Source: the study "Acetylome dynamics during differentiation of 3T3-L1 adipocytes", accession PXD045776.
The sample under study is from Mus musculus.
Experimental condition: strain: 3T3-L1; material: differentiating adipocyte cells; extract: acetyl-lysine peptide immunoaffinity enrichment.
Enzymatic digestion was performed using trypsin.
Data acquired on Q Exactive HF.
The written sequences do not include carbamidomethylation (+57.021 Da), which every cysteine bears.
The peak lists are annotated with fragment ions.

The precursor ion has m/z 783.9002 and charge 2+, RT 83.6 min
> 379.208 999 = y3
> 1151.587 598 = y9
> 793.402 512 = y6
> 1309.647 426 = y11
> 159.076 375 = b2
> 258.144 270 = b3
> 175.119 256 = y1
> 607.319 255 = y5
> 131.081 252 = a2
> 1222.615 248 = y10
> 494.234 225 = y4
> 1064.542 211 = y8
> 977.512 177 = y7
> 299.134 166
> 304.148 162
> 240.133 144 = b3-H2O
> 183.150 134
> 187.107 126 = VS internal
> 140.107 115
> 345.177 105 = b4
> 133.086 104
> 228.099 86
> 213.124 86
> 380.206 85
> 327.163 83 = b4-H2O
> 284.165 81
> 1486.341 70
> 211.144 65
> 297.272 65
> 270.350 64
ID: SAVSASSK(prop)WLDGFR [strong, 90%]
Mods: propionylation on K8 | Molecular formula: C70H107N19O22 | Calculated mass: 1565.7838 Da | Matched intensity: 80% | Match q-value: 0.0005 | Protein: Cytochrome b-c1 complex subunit 7 (Uqcrb, Q9D855) | Residues: 5-18 | Taxon: Mus musculus | Measured neutral mass: 1565.786 Da | Order not shown by the fragments: S1-A2, G12-F13